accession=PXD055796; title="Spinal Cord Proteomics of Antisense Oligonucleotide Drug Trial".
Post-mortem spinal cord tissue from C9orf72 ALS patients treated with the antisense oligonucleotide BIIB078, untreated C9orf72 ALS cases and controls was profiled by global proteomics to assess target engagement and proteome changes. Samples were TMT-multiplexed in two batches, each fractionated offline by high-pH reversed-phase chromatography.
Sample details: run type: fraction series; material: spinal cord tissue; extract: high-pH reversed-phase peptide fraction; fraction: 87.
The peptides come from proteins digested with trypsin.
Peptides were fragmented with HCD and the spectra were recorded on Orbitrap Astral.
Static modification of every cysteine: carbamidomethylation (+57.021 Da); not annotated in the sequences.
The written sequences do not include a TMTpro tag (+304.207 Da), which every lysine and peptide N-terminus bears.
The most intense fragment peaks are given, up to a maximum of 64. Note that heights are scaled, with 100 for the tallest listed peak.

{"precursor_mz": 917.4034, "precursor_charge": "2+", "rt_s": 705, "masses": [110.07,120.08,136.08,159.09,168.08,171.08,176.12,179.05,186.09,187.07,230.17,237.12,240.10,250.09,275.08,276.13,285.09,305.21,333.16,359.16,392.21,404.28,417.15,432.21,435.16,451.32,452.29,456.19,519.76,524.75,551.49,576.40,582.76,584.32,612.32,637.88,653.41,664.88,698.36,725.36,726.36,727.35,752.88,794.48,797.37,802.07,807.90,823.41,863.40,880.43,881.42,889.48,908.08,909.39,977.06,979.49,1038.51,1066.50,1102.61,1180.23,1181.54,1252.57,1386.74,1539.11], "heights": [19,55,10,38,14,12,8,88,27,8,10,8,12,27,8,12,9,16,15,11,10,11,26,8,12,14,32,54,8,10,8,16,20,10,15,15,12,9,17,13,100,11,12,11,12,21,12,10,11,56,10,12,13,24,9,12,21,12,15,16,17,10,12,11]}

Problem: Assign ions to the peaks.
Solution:
179.05 → y1
250.09 → y2
435.16 → y4
452.29 → b1
612.32 → b2
726.36 → b3
823.41 → b4
880.43 → b5
1066.50 → b6
1181.54 → b7
1252.57 → b8
417.15 → y4-H2O
863.40 → b5-NH3
584.32 → a2
698.36 → a3
1038.51 → a6
186.09 → int QG
187.07 → int DA
275.08 → int CN
276.13 → int FQ
333.16 → int FQG
456.19 → int PGWD
120.08 → imm F
159.09 → imm W
305.21 → cleaved tag

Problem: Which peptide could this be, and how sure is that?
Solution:
  FCNPGWDAFQGAC (confident)

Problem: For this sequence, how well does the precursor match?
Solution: The mass error is -0.7 ppm, as the calculated m/z is 917.4040.

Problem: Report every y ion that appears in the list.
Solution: y1, y2 and y4.

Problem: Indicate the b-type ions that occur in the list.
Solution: b1, b2, b3, b4, b5, b6, b7 and b8.

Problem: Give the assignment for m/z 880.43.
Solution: The peak at m/z 880.43 belongs to b5, i.e. the first 5 residues (FCNPG), charge 1+.